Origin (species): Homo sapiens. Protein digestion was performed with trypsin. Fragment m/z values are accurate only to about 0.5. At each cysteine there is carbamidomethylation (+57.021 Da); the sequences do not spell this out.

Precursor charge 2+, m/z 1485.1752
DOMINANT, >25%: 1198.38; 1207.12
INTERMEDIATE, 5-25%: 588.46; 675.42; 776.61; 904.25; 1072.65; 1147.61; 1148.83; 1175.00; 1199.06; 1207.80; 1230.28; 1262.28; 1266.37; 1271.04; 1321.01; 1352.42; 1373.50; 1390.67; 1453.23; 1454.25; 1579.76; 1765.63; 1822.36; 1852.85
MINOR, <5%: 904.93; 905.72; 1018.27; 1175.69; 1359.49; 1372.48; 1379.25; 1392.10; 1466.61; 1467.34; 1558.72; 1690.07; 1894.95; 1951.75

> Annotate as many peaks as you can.
y5 = 588.46 | y6 +S = 675.42 | y7 +T = 776.61 | y10 +ENQ = 1147.61 | y12 +QD = 1390.67 | y15 +M[+15.9949]EV = 1765.63 | y16 +S = 1852.85 | y18 2+ +QY = 1072.65 | y21 2+ +PGD = 1207.12 | y22 2+ +Q = 1271.04 | b14 = 1579.76 | b17 +QDE = 1951.75 | y12-NH3 = 1373.50 | y21-H2O 2+ = 1198.38 | y22-H2O 2+ or y11 = 1262.28

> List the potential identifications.
VTEVQPGDQYSM[+15.9949]EVQDENQTSAITQR
Certainty: confident, 99%
Could also be: none

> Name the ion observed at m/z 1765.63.
m/z 1765.63 is y15: the last 15 residues (MEVQDENQTSAITQR), charge 1+.

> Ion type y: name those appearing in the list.
y5, y6, y7, y10, y12, y15, y16, y18, y21 and y22.